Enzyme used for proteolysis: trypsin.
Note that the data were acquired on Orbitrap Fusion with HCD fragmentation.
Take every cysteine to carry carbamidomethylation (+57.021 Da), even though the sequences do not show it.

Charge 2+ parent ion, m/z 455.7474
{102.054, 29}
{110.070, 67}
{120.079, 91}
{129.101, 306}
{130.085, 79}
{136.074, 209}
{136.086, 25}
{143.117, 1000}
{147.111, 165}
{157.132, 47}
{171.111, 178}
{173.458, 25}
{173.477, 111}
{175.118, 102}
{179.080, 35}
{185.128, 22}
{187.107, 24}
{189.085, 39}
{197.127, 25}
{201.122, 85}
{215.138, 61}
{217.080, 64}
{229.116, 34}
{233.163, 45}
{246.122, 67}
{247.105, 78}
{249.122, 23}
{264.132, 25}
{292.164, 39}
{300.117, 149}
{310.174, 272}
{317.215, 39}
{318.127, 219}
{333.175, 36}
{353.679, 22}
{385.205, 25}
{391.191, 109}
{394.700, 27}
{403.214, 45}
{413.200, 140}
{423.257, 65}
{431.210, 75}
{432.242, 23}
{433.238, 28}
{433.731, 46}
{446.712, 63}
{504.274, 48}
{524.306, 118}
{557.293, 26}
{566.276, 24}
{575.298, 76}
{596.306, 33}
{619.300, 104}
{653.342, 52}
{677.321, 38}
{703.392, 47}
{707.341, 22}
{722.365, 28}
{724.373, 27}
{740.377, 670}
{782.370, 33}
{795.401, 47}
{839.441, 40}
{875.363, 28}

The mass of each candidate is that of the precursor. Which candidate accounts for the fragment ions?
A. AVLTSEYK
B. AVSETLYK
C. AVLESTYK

B
b and y ions matched to peaks: 5 for A, 8 for B and 5 for C.

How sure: 0.99
Fragment ions: 102.054 -> imm. E; 129.101 -> y1-H2O; 130.085 -> y1-NH3; 136.074 -> imm. Y; 143.117 -> a2; 147.111 -> y1; 171.111 -> b2; 187.107 -> int VS; 189.085 -> int SE-CO; 197.127 -> int TL-H2O; 215.138 -> int TL; 217.080 -> int SE; 292.164 -> y2-H2O; 300.117 -> int SET-H2O; 310.174 -> y2; 318.127 -> int SET; 423.257 -> y3; 431.210 -> int SETL; 524.306 -> y4; 653.342 -> y5; 722.365 -> y6-H2O; 740.377 -> y6; 839.441 -> y7